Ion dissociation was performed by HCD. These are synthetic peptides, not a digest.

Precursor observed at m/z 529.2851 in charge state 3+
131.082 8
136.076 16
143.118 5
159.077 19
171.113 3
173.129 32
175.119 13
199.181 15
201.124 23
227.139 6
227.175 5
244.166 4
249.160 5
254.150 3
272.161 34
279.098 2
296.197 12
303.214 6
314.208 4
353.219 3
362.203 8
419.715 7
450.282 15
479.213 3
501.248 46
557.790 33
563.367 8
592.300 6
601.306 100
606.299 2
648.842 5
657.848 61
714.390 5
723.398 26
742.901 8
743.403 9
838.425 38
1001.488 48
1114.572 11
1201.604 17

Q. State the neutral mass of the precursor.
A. 1584.833 Da, from (m/z − 1.00728) × 3.

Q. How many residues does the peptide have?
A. Peptide length = 13 residues.

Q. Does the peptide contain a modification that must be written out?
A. Yes, the peptide is modified: carbamidomethylation on C9.

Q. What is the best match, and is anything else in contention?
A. TGIISLYDC[+57.0215]IFKR
Probability correct: 99%

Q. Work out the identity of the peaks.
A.
175.119  y1
303.214  y2
450.282  y3
563.367  y4
723.398  y5
362.203  y5^2
838.425  y6
419.715  y6^2
1001.488  y7
501.248  y7^2
1114.572  y8
557.790  y8^2
1201.604  y9
601.306  y9^2
657.848  y10^2
714.390  y11^2
742.901  y12^2
159.077  b2
272.161  b3
592.300  y9-H2O^2
648.842  y10-H2O^2
254.150  b3-H2O
131.082  a2
244.166  a3
143.118  int(GI-CO)
171.113  int(GI)
173.129  int(IS-CO)
199.181  int(II-CO)
201.124  int(IS)
227.175  int(II)
279.098  int(YD)
296.197  int(IIS-H2O)
314.208  int(IIS)
479.213  int(SLYD)
136.076  Y immonium
743.403  y12^2 iso1